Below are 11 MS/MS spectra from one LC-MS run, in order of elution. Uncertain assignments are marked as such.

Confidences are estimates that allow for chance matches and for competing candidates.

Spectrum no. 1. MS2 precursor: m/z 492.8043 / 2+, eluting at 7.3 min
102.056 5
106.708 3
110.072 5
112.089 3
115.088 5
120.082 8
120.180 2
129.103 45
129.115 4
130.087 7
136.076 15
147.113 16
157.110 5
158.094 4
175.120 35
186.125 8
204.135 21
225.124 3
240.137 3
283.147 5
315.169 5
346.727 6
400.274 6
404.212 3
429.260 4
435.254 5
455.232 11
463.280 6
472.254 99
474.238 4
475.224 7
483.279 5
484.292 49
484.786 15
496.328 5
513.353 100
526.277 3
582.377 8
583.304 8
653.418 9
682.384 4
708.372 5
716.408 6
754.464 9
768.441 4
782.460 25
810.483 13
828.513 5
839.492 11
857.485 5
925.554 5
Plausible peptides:
  RVTDPLKR	favoured, 70%
Peaks accounted for: Imm-R-NH3 (112.089) | a1 (129.115) | y1-H2O (157.110) | y1-NH3 (158.094) | y1 (175.120) | b4-NH3 (455.232) | b4 (472.254) | precursor-NH3++ (484.292) | y4-NH3 (496.328) | y4 (513.353) | b6 (682.384) | b7 (810.483)

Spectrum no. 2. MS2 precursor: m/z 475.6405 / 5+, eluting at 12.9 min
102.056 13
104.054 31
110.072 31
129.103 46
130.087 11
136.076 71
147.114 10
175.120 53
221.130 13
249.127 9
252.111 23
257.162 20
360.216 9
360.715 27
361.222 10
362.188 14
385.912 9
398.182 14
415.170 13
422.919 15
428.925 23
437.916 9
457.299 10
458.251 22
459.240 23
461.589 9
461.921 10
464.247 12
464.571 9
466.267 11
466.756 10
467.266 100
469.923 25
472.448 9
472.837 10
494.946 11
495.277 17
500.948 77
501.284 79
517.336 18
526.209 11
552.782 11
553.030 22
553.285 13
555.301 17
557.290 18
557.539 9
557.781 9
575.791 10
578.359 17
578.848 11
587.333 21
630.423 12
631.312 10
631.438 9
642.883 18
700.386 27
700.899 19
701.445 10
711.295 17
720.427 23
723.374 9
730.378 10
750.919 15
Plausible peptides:
  MQHEANYTDEELAKRNLRR	probable, 90%
Peaks accounted for: Imm-E (102.056) | Imm-M (104.054) | Imm-H (110.072) | Imm-Y (136.076) | y1 (175.120) | y9+++ (385.912) | y10+++ (428.925) | y7++ (457.299) | y11+++ (467.266) | y12+++ (500.948) | y12+++ isotope (501.284) | b4 (526.209) | y13+++ (555.301) | y9++ (578.359) | y10++ (642.883) | y11++ (700.386) | b6 (711.295) | y12++ (750.919)

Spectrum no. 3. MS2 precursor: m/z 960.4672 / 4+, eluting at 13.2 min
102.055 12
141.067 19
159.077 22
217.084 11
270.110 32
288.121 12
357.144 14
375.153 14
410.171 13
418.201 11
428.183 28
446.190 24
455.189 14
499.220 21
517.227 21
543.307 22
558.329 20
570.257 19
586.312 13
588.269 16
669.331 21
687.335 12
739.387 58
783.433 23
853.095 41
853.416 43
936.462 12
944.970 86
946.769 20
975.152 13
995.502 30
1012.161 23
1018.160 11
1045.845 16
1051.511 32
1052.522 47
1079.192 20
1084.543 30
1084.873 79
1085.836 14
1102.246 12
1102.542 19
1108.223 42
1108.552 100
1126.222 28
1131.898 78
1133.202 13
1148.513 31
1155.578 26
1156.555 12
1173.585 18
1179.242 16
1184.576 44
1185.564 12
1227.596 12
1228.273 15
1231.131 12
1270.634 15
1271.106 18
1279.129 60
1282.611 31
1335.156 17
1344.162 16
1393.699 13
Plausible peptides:
  ASESAAAVTQHTQPNQDLTPAQDHRNEGTPQPLNSK	probable, 90%
Peaks accounted for: Imm-E (102.055) | b2-H2O (141.067) | b2 (159.077) | internal-SE (217.084) | b3-H2O (270.110) | b3 (288.121) | b4-H2O (357.144) | b4 (375.153) | b5-H2O (428.183) | b5 (446.190) | internal-PNQD (455.189) | b6-H2O (499.220) | b6 (517.227) | y5 (558.329) | b7-H2O (570.257) | b7 (588.269) | b8-H2O (669.331) | b8 (687.335) | y13++ (739.387) | y7 (783.433) | y23+++ (853.095) | y17-NH3++ (936.462) | y17++ (944.970) | y26+++ (975.152) | y18++ (995.502) | y28+++ (1051.511) | y29+++ (1084.543) | y29+++ isotope (1084.873) | y30+++ (1108.223) | y30+++ isotope (1108.552) | y31+++ (1131.898) | y32+++ (1155.578) | y21++ (1173.585) | y11 (1184.576) | y34+++ (1227.596) | y23-NH3++ (1270.634) | y23++ (1279.129) | b13 (1282.611) | y25++ (1393.699)

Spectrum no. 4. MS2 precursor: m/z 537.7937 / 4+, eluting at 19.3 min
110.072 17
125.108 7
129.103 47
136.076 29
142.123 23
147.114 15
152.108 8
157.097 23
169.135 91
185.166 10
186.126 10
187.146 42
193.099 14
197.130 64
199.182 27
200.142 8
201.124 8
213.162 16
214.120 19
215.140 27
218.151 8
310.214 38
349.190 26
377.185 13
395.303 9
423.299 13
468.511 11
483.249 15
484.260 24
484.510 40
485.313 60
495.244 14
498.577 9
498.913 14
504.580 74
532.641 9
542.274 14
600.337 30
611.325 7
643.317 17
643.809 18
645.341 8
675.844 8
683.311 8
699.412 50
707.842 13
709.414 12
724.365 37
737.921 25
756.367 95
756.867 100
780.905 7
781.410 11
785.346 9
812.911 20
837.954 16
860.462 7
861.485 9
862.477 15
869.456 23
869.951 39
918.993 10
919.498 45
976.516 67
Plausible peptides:
  LTPVLLPESERADYM(+15.99)AKAK	secure, 99%
Peaks accounted for: y1-H2O (129.103) | Imm-Y (136.076) | y1 (147.114) | a2 (187.146) | b2-H2O (197.130) | y2-H2O (200.142) | y2-NH3 (201.124) | b2 (215.140) | y2 (218.151) | internal-PVL (310.214) | internal-PVLL (423.299) | y17++++ (484.260) | y17++++ isotope (484.510) | y13+++ (504.580) | y14+++ (542.274) | y11++ (643.317) | y17+++ (645.341) | y12-CH4SO++ (675.844) | y12++ (707.842) | y13-CH4SO++ (724.365) | y13++ (756.367) | y13++ isotope (756.867) | y14-CH4SO++ (780.905) | y14-CH4SO++ isotope (781.410) | y14++ (812.911) | y15++ (869.456) | y15++ isotope (869.951) | y16++ (918.993)
Likely interfering peptide: VGGYVDPLQK, charge 2, m/z 538.30; its peaks: b2 (157.097) | b3 (214.120) | b4 (377.185) | y4 (485.313) | y5 (600.337) | y6 (699.412) | y7 (862.477) | y8 (919.498) | y9 (976.516)

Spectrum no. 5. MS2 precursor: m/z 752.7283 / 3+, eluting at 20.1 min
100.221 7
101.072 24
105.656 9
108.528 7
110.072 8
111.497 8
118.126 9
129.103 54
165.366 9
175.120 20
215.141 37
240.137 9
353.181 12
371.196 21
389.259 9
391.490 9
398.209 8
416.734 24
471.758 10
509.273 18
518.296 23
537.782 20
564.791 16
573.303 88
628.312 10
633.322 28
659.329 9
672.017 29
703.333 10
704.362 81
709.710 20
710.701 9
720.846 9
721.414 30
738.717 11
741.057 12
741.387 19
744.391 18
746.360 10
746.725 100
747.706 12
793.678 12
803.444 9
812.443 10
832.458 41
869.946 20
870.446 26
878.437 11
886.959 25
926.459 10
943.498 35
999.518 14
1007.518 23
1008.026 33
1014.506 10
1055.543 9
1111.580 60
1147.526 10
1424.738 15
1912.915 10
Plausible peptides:
  ELQIVRAEGDAGGQKADETLR	secure, 99%
Peaks accounted for: Imm-Q (101.072) | y1 (175.120) | a2 (215.141) | b3-H2O (353.181) | b3 (371.196) | y3 (389.259) | y7++ (416.734) | y8-H2O++ (471.758) | y9++ (509.273) | y4 (518.296) | y10++ (537.782) | y11-NH3++ (564.791) | y11++ (573.303) | y5 (633.322) | y13++ (659.329) | y19+++ (672.017) | y6 (704.362) | y20+++ (709.710) | precursor-H2O+++ (746.725) | y7 (832.458) | b17++ (869.946) | b17++ isotope (870.446) | y17-NH3++ (878.437) | y17++ (886.959) | y18++ (943.498) | y9-H2O (999.518) | y19++ (1007.518) | y19++ isotope (1008.026) | y20-NH3++ (1055.543) | b10 (1111.580) | b14 (1424.738)

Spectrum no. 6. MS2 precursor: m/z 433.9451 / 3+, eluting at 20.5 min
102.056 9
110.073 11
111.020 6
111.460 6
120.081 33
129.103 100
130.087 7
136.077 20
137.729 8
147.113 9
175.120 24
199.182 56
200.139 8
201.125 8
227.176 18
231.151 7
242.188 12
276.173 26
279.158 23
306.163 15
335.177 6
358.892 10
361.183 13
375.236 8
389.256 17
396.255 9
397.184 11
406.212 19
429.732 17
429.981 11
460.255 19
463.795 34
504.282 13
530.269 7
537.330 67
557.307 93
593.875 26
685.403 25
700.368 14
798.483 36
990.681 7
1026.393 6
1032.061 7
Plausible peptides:
  LLFKLKPVGER	secure, 99%
Peaks accounted for: Imm-E (102.056) | Imm-F (120.081) | y1 (175.120) | a2 (199.182) | b2 (227.176) | internal-KL (242.188) | internal-FK (276.173) | y5++ (279.158) | y3 (361.183) | internal-LFK (389.256) | y4 (460.255) | y8++ (463.795) | y9++ (537.330) | y5 (557.307) | y10++ (593.875) | y6 (685.403) | y7 (798.483)

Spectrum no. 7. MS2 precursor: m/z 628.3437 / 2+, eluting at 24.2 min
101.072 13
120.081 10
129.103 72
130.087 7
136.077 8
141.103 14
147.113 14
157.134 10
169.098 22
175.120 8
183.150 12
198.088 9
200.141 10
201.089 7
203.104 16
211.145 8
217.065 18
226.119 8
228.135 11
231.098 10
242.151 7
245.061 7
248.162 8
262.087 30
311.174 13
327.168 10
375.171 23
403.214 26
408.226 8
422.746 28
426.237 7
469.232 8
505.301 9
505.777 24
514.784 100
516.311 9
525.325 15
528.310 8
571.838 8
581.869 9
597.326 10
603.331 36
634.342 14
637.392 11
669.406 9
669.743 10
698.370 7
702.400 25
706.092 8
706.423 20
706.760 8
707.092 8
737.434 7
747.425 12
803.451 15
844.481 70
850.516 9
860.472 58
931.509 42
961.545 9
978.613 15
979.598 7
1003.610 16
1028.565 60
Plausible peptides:
  GGIPAGTVSIPMR	probable, 90%
Peaks accounted for: y1 (175.120) | a3 (200.141) | internal-PAG (226.119) | b3 (228.135) | internal-PAGT (327.168) | y3 (403.214) | internal-PAGTV (426.237) | y10-H2O++ (505.777) | y10++ (514.784) | y5 (603.331) | y6 (702.400) | y7 (803.451) | y8 (860.472) | y9 (931.509) | y10 (1028.565)
Likely interfering peptide: M(+15.99)NIQPLGDRVVIKALPLEEKTK, charge 4, m/z 627.87; its peaks: y1 (147.113) | y2 (248.162) | b2 (262.087) | b3 (375.171) | y4 (505.301) | y5 (634.342) | y6 (747.425) | y7 (844.481)

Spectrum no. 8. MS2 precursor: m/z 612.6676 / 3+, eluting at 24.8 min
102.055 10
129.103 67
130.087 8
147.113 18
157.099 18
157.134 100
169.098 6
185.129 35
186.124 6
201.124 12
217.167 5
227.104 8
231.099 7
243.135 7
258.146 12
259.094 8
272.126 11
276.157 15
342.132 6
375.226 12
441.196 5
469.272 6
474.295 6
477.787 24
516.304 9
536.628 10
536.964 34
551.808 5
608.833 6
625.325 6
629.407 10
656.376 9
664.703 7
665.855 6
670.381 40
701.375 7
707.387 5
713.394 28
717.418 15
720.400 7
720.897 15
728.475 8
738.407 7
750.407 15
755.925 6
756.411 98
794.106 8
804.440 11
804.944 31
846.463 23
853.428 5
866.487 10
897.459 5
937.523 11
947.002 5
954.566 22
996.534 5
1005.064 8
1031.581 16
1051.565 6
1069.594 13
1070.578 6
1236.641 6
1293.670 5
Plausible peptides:
  EVPAEAEVVSHRLMLR	uncertain, 60%
Peaks accounted for: a1 (102.055) | a2 (201.124) | y14+++ (536.628) | y12++ (720.400) | y13++ (755.925) | y14++ (804.440)
Likely interfering peptide: ALEEPLRQIANNAGKEGSVVVEK, charge 4, m/z 613.59; its peaks: y1 (147.113) | b2 (185.129) | y2 (276.157) | y3 (375.226) | y4 (474.295) | y7 (717.418) | y8 (846.463)

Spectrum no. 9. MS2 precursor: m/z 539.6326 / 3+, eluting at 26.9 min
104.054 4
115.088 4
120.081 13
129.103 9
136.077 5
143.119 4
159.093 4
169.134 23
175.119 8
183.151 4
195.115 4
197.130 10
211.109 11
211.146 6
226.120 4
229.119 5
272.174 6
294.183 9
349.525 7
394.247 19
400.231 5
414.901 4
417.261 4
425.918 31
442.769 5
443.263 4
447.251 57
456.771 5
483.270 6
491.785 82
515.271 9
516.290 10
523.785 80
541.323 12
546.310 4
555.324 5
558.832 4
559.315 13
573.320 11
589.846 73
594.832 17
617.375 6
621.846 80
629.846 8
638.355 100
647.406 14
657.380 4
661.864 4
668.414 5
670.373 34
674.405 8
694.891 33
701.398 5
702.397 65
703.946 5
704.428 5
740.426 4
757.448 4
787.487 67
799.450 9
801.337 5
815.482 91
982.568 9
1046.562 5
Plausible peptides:
  (+42.01)-SVISAGMVKELRER	probable, 90%
Peaks accounted for: Imm-M (104.054) | y1 (175.119) | b2-H2O (211.109) | b2 (229.119) | y7-NH3++ (456.771) | y9++ (559.315) | y10++ (594.832) | y11-NH3++ (629.846) | y11++ (638.355) | b12++ (657.380) | y12++ (694.891) | y5 (702.397)
Likely interfering peptide: FLREVGLPPVPQM(+15.99)VFRPR, charge 4, m/z 539.31; its peaks: y2 (272.174) | b3 (417.261) | b4 (546.310) | b7 (815.482) | y8 (1046.562)

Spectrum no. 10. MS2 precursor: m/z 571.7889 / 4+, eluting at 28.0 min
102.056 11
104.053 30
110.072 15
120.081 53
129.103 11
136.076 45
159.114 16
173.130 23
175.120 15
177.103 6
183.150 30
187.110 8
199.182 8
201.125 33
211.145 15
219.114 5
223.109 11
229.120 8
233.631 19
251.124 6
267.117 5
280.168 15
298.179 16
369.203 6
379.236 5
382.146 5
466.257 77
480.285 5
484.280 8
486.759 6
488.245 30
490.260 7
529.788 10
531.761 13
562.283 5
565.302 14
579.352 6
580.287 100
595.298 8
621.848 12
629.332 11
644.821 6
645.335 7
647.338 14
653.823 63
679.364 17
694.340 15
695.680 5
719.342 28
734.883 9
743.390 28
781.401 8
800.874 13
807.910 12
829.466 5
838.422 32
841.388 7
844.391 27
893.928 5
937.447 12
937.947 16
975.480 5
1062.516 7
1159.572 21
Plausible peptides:
  LSPLSVSYMFPSHGSVEPGHR	secure, 99%
Peaks accounted for: Imm-E (102.056) | Imm-M (104.053) | Imm-H (110.072) | Imm-F (120.081) | Imm-Y (136.076) | internal-SV-CO (159.114) | a2 (173.130) | y1 (175.120) | internal-PL-CO (183.150) | internal-SV (187.110) | b2 (201.125) | internal-PL (211.145) | internal-VE (229.120) | y4++ (233.631) | b3-H2O (280.168) | b3 (298.179) | y3 (369.203) | internal-SYM (382.146) | y4 (466.257) | b5-H2O (480.285) | internal-PLSVS (484.280) | y9++ (488.245) | y10++ (531.761) | b6-H2O (579.352) | y11++ (580.287) | y5 (595.298) | y12-H2O++ (644.821) | y12++ (653.823) | y13++ (719.342) | y7 (781.401) | y14++ (800.874) | y8 (838.422) | y15++ (844.391) | y16++ (893.928) | y17++ (937.447) | y17++ isotope (937.947) | y9 (975.480) | y10 (1062.516) | y11 (1159.572)

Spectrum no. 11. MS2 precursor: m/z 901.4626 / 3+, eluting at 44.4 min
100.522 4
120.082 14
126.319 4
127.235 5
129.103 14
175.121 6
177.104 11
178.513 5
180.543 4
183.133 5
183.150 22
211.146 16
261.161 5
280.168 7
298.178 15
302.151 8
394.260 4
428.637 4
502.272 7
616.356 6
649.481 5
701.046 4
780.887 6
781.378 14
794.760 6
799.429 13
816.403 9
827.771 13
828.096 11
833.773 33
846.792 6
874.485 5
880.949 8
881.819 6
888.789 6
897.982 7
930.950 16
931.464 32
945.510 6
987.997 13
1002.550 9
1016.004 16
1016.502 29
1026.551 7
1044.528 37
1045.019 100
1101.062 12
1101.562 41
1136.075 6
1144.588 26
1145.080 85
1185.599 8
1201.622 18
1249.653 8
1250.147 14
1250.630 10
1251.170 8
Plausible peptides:
  GFPLSLGGLTQAPYDTLGDYFRGTR	secure, 99%
Peaks accounted for: Imm-F (120.082) | y1 (175.121) | a2 (177.104) | internal-PLS-H2O (280.168) | internal-PLS (298.178) | b3 (302.151) | b5 (502.272) | y13++ (780.887) | y6 (799.429) | y14++ (816.403) | y16++ (930.950) | y18++ (1016.004) | y18++ isotope (1016.502) | y19++ (1044.528) | y20++ (1101.062) | y21-NH3++ (1136.075) | y21++ (1144.588) | y10 (1185.599) | y23++ (1249.653) | y23++ isotope (1250.147)

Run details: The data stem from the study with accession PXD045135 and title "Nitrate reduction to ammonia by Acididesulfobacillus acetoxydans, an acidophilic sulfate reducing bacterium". Species of origin: Acididesulfobacillus acetoxydans. Sample details: strain: DSM 29876; material: cells; medium: anoxic basal medium with glycerol and yeast extract; time: mid-exponential phase; treatment: sulfate as electron acceptor (20 mM sulfate). The protease used was trypsin. The fragmentation method was HCD, and the measurements were made on Orbitrap Exploris 480.